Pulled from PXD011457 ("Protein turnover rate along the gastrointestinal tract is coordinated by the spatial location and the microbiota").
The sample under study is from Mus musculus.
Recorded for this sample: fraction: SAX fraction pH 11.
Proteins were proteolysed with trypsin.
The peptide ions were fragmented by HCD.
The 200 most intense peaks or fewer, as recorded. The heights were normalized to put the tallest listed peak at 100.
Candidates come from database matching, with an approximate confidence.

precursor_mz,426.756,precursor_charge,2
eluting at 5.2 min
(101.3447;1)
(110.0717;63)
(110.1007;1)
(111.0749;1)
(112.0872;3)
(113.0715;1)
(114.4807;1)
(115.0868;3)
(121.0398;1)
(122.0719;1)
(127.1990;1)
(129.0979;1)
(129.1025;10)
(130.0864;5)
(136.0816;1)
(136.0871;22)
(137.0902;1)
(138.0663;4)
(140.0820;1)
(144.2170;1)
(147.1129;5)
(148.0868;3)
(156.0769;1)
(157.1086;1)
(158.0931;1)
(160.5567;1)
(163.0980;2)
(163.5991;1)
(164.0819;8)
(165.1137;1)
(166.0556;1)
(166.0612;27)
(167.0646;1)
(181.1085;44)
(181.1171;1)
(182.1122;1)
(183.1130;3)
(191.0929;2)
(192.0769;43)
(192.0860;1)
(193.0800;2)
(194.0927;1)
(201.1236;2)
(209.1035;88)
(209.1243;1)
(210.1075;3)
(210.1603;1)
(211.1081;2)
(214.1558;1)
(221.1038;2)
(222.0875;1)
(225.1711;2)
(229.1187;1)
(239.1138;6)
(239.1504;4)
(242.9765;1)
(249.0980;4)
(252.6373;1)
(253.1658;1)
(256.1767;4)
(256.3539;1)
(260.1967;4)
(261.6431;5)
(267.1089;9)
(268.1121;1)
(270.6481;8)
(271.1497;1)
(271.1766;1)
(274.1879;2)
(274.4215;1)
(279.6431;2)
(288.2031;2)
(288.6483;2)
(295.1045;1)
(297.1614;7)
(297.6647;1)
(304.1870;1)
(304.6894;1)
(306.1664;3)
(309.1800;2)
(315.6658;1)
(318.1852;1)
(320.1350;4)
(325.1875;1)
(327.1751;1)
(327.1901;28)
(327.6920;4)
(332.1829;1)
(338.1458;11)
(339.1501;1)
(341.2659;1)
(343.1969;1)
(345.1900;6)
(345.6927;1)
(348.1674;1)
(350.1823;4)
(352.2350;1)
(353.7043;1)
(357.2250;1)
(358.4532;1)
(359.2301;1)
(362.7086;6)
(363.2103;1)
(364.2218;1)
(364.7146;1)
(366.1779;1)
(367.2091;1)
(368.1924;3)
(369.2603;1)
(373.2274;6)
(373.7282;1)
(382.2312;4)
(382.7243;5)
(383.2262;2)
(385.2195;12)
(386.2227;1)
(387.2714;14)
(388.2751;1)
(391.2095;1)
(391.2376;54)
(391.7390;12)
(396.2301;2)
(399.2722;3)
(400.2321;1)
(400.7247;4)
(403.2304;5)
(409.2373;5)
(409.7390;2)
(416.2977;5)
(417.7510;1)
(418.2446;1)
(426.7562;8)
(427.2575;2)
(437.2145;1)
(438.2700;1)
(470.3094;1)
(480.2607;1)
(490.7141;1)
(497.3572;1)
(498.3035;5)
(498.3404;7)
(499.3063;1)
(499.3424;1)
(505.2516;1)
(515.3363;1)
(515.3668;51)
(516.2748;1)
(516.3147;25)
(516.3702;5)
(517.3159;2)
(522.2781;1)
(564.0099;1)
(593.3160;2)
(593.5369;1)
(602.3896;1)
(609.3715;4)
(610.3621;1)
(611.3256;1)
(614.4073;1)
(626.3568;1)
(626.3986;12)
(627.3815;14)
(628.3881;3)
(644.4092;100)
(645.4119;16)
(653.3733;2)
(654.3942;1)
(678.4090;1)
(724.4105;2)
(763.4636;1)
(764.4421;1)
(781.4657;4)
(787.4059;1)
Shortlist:
- AHEVRIK (99%)
Formula: C37H65N13O10
Calculated mass: 851.4977 Da
Matched intensity: 67%
Backbone bonds with an ion: 6 of 6
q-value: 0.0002
Stretches of unproven order: none
Assignments: y5 644.4092; b2 209.1035; immonium H 110.0717; y6++ 391.2376; y4 515.3668; a2 181.1085; y5 M+1 645.4119; y5-NH3 627.3815; y5-H2O 626.3986; internal-EVR 385.2195; y6++ M+1 391.7390; b3 338.1458; y1-H2O 129.1025; internal-HE 267.1089; precursor++ 426.7562; y4-NH3 498.3404; b5++ 297.1614; internal-HE-CO 239.1138; b6-NH3++ 345.1900; y4 M+1 516.3702; y3 416.2977; y1 147.1129; y1-NH3 130.0864; internal-EVRI 498.3035; y6-NH3++ 382.7243; internal-HE-H2O 249.0980; y6-H2O++ 382.2312; y6 781.4657; internal-VR 256.1767; b3-H2O 320.1350; y2 260.1967; y3-NH3 399.2722; y5-NH3 M+1 628.3881; immonium R-NH3 112.0872; b2 M+1 210.1075; internal-EV-H2O 211.1081; precursor++ M+1 427.2575; internal-EV-CO 201.1236; b5-NH3++ 288.6483; b2-H2O 191.0929; b5 593.3160; y6-NH3++ M+1 383.2262; internal-EVR-H2O 367.2091; a2 M+1 182.1122; immonium H M+1 111.0749; y4-H2O 497.3572; precursor-H2O++ 417.7510; internal-EV 229.1187; internal-HEV-H2O 348.1674; internal-HEVR 522.2781; internal-EVR M+1 386.2227; b4 437.2145; y6-NH3 764.4421; b3 M+1 339.1501; b6++ 353.7043; b6-NH3++ M+1 345.6927; internal-HEV 366.1779; y4-NH3 M+1 499.3424; precursor-NH3++ 418.2446; b5++ M+1 297.6647; internal-VRI 369.2603; y6-H2O 763.4636; internal-HE M+1 268.1121; internal-EVRI M+1 499.3063